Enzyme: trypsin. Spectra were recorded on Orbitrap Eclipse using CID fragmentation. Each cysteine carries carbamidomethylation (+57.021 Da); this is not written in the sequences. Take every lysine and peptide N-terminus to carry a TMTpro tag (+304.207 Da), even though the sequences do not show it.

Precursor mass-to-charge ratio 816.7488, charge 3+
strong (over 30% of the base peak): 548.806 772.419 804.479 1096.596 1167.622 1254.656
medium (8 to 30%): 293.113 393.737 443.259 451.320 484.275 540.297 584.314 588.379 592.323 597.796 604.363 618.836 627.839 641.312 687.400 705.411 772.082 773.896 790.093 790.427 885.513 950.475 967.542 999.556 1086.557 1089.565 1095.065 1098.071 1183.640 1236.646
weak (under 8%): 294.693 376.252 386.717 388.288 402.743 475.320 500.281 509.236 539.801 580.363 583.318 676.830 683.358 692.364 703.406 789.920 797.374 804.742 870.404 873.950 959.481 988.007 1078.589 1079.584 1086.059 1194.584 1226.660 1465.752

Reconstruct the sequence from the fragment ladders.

The precursor is at m/z 816.7488, its charge is 3+, and its neutral mass is 2447.225 Da.

For the y series, read from the C-terminus and start from water plus a proton (19.018):
y1 451.320: +432.302 = K(+304.21)
y2 588.379: +137.059 = H
y3 703.406: +115.027 = D
y4 870.404: +166.998 = S(+79.97)
y? 1194.584: +324.180 = an unresolved gap
Taking the last y ion from MH+ leaves 1253.65 = an unresolved gap

b ions read from the N-terminal end; the starting point is a proton (1.007):
b1 376.252: +375.245 = A with the terminal +304.21
b2 475.320: +99.068 = V
b3 604.363: +129.043 = E
b4 705.411: +101.048 = T
b5 804.479: +99.068 = V
b6 967.542: +163.063 = Y
b8 1167.622: +200.080 = a gap that may be A + E (this step gives no order)
b9 1254.656: +87.034 = S
b11 1465.752: +211.096 = a gap that may be N + P (this step gives no order)

The complement of y 870.404 lies 113.08 from b 1465.752: L/I

Result: AVETVY<200.080>S<211.096>LS(+79.97)DHK, incomplete where a mass is shown. Leu and Ile weigh the same, so both are written L.

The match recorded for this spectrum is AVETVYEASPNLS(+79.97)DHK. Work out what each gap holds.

EA weighs 200.080, for the gap of 200.080.
PN weighs 211.096, for the gap of 211.096.
Whole peptide: calculated 2447.223 Da, measured 2447.225.

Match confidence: 0.99
Fragment assignments: 293.11 (int YE), 294.69 (y2++), 376.25 (b1), 386.72 (y4-H3PO4++), 443.26 (y5-H3PO4++), 451.32 (y1), 475.32 (b2), 500.28 (y6-H3PO4++), 548.81 (y7-H3PO4++), 588.38 (y2), 592.32 (y8-H3PO4++), 597.80 (y7++), 604.36 (b3), 627.84 (y9-H3PO4++), 641.31 (y8++), 676.83 (y9++), 687.40 (b4-H2O), 692.36 (y10-H3PO4++), 703.41 (y3), 705.41 (b4), 773.90 (y11-H3PO4++), 804.48 (b5), 870.40 (y4), 873.95 (y13-H3PO4++), 885.51 (y5-H3PO4), 950.48 (b15-H3PO4++), 967.54 (b6), 988.01 (y15-H3PO4++), 999.56 (y6-H3PO4), 1167.62 (b8), 1183.64 (y8-H3PO4), 1194.58 (y7), 1226.66 (a9), 1236.65 (b9-H2O), 1254.66 (b9), 1465.75 (b11)